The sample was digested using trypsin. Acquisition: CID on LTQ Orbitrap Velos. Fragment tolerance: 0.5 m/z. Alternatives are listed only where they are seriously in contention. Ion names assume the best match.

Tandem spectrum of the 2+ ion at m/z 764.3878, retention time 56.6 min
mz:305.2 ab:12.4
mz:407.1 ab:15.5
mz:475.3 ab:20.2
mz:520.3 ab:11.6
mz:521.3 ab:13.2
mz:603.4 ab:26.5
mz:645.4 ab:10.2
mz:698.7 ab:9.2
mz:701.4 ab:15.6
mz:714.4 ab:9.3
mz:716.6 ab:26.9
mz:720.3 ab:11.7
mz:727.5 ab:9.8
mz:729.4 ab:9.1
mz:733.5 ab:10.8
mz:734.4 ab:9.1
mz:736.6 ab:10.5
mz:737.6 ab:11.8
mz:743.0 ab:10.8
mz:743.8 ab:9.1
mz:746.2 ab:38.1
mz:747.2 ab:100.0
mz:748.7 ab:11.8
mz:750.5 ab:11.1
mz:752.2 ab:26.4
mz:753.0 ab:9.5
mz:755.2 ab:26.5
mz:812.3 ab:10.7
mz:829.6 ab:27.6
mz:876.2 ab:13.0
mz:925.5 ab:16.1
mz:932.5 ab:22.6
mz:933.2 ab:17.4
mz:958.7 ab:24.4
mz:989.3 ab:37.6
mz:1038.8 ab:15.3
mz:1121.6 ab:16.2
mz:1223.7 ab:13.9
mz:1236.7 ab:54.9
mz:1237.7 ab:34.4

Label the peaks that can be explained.
305.2: y3 +SAK | 475.3: y5 +GL | 603.4: y6 +Q | 716.6: y7 +L | 829.6: y8 +L | 958.7: y9 +E | 1121.6: y10 +Y | 1236.7: y11 +D | 407.1: b3 +YQD | 812.3: b6 +YEL | 925.5: b7 +L | 1223.7: b10 +QGL | 1237.7: y11 13C

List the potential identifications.
YQDYELLQGLSAK
Confidence: 99%

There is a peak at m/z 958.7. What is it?
Peak at m/z 958.7, assigned y9: the last 9 residues (ELLQGLSAK), charge 1+.